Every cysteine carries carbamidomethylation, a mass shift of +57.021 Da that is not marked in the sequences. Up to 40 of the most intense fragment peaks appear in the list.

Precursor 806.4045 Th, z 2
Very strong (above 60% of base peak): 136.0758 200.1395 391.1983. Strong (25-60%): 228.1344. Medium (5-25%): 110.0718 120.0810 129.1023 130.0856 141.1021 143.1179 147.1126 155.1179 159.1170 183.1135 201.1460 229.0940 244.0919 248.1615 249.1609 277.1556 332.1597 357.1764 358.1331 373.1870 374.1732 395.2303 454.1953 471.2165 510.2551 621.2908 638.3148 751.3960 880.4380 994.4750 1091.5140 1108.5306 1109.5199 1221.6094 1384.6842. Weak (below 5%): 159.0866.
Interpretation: NLYINNELQDFTK
Certainty: very strong
PTMs: none | Theoretical neutral mass: 1610.7940 Da | Precursor error: +0.3 ppm | Explained intensity: 86% | Cleavages seen: 11 of 12 | Measured neutral mass: 1610.794 Da
Annotated peaks:
- 120.0810: immonium F
- 129.1023: y1-H2O
- 130.0856: y1-NH3
- 136.0758: immonium Y
- 147.1126: y1
- 200.1395: a2
- 228.1344: b2
- 229.0940: internal NN
- 244.0919: internal NE
- 248.1615: y2
- 249.1609: internal LY-CO
- 277.1556: internal LY
- 357.1764: internal NEL
- 358.1331: internal NNE
- 373.1870: b3-H2O
- 374.1732: b3-NH3
- 391.1983: b3
- 395.2303: y3
- 471.2165: internal INNE
- 510.2551: y4
- 621.2908: y5-NH3
- 638.3148: y5
- 751.3960: y6
- 880.4380: y7
- 994.4750: y8
- 1091.5140: y9-NH3
- 1108.5306: y9
- 1221.6094: y10
- 1384.6842: y11

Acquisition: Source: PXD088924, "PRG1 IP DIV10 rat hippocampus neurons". The sample analysed here came from Rattus norvegicus. The digest was prepared with trypsin. Acquisition instrument: Q Exactive HF-X. Charge deconvolution was applied to those fragments whose charge was readable.